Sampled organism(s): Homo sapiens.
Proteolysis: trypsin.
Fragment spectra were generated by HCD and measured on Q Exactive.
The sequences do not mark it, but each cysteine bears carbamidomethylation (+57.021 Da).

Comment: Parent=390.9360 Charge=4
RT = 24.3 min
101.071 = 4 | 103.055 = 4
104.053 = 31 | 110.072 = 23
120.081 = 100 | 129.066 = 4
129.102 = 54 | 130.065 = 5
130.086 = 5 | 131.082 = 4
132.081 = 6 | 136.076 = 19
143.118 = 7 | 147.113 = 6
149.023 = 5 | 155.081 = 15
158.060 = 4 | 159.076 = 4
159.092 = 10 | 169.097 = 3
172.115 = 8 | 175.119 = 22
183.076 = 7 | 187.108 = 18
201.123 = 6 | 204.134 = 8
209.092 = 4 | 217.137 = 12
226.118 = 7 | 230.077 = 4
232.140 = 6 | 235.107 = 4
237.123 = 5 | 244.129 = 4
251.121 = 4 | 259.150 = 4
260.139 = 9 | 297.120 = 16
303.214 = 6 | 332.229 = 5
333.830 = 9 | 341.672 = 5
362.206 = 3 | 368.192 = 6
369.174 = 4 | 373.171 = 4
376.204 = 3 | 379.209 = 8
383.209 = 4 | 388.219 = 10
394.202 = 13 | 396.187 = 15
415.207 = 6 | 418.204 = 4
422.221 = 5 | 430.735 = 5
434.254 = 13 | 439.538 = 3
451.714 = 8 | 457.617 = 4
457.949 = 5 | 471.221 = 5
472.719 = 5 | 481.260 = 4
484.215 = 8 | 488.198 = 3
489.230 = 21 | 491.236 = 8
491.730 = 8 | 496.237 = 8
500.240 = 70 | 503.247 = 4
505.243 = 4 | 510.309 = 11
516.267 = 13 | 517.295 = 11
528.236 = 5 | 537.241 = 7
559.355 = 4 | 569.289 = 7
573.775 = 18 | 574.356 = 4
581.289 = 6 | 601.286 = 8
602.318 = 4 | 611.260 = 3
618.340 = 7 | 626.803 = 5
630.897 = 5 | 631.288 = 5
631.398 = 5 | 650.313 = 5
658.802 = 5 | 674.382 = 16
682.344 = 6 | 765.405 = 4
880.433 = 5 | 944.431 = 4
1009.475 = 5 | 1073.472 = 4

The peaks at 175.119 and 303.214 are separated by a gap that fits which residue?
The observed gap, 128.095, agrees with the residue mass of lysine (K), 128.095.

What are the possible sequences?
MLDKEDFTM(+15.99)MKR
Assignment confidence: 95%

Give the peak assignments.
- 104.05: immonium M
- 120.08: immonium F
- 175.12: y1
- 217.14: a2
- 303.21: y2
- 341.67: y5++
- 373.17: int(DKE)
- 383.21: y6-CH4SO++
- 415.21: y6++
- 434.25: y3
- 439.54: y10+++
- 472.72: y7++
- 488.20: int(DKED)
- 505.24: y8-CH4SO++
- 517.30: y4-CH4SO
- 528.24: y8-H2O++
- 537.24: y8++
- 569.29: y9-CH4SO++
- 581.29: y4
- 601.29: y9++
- 618.34: y5-CH4SO
- 626.80: y10-CH4SO++
- 658.80: y10++
- 765.41: y6-CH4SO
- 880.43: y7-CH4SO
- 944.43: y7
- 1009.48: y8-CH4SO
- 1073.47: y8

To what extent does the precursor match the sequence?
Computed m/z 390.9359, giving +0.2 ppm error.